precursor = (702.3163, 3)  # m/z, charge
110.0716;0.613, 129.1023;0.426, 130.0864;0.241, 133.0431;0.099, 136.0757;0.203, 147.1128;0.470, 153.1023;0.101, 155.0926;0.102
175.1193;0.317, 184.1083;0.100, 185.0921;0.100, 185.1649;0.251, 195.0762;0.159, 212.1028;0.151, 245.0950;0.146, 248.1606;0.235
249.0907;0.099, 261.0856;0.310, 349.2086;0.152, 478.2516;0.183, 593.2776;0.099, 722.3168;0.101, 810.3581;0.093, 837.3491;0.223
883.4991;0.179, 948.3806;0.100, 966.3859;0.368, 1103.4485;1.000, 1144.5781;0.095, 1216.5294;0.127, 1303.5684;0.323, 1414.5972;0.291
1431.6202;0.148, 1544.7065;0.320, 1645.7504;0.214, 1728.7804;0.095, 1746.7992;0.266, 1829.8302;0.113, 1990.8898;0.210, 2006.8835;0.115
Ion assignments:
ion	m/z
y1 +K	147.1128
y2 +T	248.1606
y3 +T	349.2086
y4 +E	478.2516
y5 +D	593.2776
y6 +E	722.3168
y7 +D	837.3491
y8 +E	966.3859
y9 +H	1103.4485
y10 +I	1216.5294
y11 +S	1303.5684
y12 +Q	1431.6202
y13 +L	1544.7065
y14 +T	1645.7504
y15 +T	1746.7992
y17 +PM(ox)	1990.8898
b2 +NP	212.1028
y1-H2O	129.1023
y1-NH3	130.0864
y8-H2O	948.3806
y12-NH3	1414.5972
y15-H2O	1728.7804
y16-CH4SO	1829.8302
b2-NH3	195.0762
a2	184.1083
PM(ox) internal	245.0950
M(ox)T internal	249.0907
H immonium	110.0716
Leading candidate: NPM(ox)TTLQSIHEDEDETTK
How sure: 99%
Runners-up: none
Modifications: oxidation on M3 | Error: +0.2 ppm | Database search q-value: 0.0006 | Order taken from the database: none

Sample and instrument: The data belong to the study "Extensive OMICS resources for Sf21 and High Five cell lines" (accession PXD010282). Species listed for the study: Spodoptera frugiperda and Trichoplusia ni. Sample conditions: strain: Sf21; material: cells; extract: tryptic peptides, high pH reversed-phase prefractionated; method: MaxQuant Andromeda peak list, HCD FTMS. The peptides result from digestion with trypsin. The peak lists were processed by MaxQuant, which moves fragments of known charge to their 1+ m/z.